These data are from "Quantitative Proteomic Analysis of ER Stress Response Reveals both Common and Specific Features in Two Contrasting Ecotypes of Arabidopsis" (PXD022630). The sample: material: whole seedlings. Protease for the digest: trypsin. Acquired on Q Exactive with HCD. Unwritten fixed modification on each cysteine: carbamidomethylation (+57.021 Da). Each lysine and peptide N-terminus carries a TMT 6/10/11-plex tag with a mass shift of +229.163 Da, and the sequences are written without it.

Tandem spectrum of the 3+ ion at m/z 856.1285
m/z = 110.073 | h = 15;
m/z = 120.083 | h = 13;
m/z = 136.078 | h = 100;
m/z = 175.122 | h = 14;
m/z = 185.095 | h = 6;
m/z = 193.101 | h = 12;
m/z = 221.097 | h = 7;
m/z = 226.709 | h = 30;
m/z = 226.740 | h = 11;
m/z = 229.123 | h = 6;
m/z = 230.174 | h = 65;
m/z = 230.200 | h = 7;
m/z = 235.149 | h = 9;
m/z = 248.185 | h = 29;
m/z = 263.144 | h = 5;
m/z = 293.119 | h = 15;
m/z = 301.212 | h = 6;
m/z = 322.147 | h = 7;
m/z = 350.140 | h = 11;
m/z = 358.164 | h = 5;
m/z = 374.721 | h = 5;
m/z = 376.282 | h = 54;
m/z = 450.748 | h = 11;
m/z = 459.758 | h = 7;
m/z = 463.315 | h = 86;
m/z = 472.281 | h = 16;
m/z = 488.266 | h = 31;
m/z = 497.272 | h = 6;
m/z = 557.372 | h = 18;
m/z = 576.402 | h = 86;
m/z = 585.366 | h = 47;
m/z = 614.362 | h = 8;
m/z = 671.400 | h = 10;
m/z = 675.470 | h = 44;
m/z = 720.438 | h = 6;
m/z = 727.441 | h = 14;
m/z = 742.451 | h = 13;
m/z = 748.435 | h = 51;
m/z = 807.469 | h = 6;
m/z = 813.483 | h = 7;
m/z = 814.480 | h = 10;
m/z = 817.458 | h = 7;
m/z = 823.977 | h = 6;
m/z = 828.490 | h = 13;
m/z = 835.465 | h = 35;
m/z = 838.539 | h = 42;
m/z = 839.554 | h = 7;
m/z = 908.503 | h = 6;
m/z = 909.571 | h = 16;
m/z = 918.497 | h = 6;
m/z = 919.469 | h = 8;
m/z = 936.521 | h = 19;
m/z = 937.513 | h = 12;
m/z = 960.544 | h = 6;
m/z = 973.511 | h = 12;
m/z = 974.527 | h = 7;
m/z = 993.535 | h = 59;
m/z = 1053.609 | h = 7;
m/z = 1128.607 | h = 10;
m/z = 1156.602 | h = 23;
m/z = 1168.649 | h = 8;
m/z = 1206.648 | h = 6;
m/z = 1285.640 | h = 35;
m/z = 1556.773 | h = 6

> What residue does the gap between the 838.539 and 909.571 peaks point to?
Between the peaks lies a gap of 71.032, matching alanine (A), for which the residue mass is 71.037.

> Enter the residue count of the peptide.
20 residues.

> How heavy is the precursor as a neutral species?
From (m/z − 1.00728) × 3 we get 2565.364 Da.

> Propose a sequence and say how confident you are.
AGNIYSTGYELDGSAYVISK [secure, 99%]

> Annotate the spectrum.
136.078  Y immonium
193.101  int GY-28
221.097  int GY
229.123  int LD
230.174  intact tag
235.149  int YV-28
263.144  int YV
293.119  int YE
301.212  b1
322.147  int TGY
350.140  int GYE
358.164  int ELD
376.282  y1
463.315  y2
472.281  b3
557.372  a4
576.402  y3
585.366  b4
675.470  y4
720.438  a5
748.435  b5
807.469  a6
817.458  b6-18
835.465  b6
838.539  y5
839.554  y5 M+1
909.571  y6
918.497  b7-18
936.521  b7
937.513  b7 M+1
993.535  b8
1128.607  a9
1156.602  b9
1168.649  y9
1285.640  b10
Probable co-eluting peptide: AQLEAACPSTVSCADIVTLATR, charge 3, m/z 855.12; its peaks: y1 175.122, b4 671.400, b5 742.451, b6 813.483, b7 973.511, y11 1206.648